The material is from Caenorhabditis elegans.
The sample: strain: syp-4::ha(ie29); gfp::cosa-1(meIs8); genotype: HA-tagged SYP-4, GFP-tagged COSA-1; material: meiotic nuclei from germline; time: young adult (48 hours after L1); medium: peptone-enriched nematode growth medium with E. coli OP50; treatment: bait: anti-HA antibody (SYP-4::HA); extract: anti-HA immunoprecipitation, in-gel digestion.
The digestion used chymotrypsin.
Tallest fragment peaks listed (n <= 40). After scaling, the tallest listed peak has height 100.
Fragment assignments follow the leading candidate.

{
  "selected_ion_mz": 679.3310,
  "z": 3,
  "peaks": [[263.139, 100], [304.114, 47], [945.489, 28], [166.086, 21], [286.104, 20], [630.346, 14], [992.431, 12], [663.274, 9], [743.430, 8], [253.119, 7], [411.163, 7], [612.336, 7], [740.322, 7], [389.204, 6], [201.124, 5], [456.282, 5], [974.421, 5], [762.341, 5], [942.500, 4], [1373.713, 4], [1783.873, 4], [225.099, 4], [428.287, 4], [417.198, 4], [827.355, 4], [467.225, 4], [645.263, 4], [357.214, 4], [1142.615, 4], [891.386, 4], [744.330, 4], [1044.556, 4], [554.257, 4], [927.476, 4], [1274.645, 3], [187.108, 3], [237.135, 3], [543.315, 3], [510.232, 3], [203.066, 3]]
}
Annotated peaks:
| m/z | ion |
|---|---|
| 166.086 | y1+ |
| 253.119 | y2+ |
| 663.274 | y6+ |
| 762.341 | y7+ |
| 891.386 | y8+ |
| 992.431 | y9+ |
| 357.214 | b3+ |
| 456.282 | b4+ |
| 543.315 | b5+ |
| 630.346 | b6+ |
| 743.430 | b7+ |
| 945.489 | b9+ |
| 1044.556 | b10+ |
| 1274.645 | b12+ |
| 1373.713 | b13+ |
| 1783.873 | b17+ |
| 645.263 | y6-H2O+ |
| 744.330 | y7-H2O+ |
| 974.421 | y9-H2O+ |
| 612.336 | b6-H2O+ |
| 927.476 | b9-H2O+ |
| 428.287 | a4+ |
| 187.108 | internal VS |
| 201.124 | internal SI |
| 203.066 | internal SD |
| 225.099 | internal HS |
| 237.135 | internal VH |
| 411.163 | internal HSAD |
| 467.225 | internal TEVH |
Best match: KLDVSSISDVTEVHSADSF, 0.99
Elemental formula: C87H138N22O34
Monoisotopic mass: 2034.9746 Da
Matched intensity: 49%
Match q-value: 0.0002
Observed mass: 2034.971 Da
Peptide ends: one end was not made by the enzyme